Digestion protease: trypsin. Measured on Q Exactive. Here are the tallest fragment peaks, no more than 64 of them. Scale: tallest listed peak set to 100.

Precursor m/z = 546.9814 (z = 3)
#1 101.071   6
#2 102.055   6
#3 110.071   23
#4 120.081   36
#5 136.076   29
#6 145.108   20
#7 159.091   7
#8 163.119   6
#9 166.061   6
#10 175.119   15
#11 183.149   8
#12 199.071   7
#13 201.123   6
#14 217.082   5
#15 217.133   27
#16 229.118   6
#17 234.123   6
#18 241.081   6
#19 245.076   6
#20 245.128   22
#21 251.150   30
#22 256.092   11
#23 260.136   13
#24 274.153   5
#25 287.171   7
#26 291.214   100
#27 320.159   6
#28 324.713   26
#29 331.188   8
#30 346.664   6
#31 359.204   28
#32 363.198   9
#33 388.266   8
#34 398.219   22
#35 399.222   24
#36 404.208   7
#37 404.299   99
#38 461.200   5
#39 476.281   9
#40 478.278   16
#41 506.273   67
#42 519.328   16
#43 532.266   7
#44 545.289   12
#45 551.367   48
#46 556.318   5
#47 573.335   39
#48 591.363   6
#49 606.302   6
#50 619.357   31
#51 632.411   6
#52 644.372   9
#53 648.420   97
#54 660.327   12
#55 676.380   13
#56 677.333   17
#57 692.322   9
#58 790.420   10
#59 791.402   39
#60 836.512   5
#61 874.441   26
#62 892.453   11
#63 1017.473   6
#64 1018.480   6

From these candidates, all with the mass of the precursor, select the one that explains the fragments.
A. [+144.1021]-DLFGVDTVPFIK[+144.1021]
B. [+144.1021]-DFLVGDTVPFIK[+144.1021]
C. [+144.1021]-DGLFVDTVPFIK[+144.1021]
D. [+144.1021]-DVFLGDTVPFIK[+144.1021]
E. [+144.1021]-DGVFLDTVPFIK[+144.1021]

(D)
b and y ions matched: 9 for A, 10 for B, 9 for C, 12 for D and 9 for E.

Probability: 99%
Marked peaks:
120.081,immonium F
145.108,cleaved tag
199.071,internal-DT-H2O
201.123,internal-TV
217.082,internal-DT
217.133,internal-PF-CO
245.128,internal-PF
260.136,b1
291.214,y1
324.713,y4++
359.204,b2
404.299,y2
478.278,a3
506.273,b3
551.367,y3
591.363,a4
619.357,b4
648.420,y4
676.380,b5
791.402,b6
874.441,b7-H2O
892.453,b7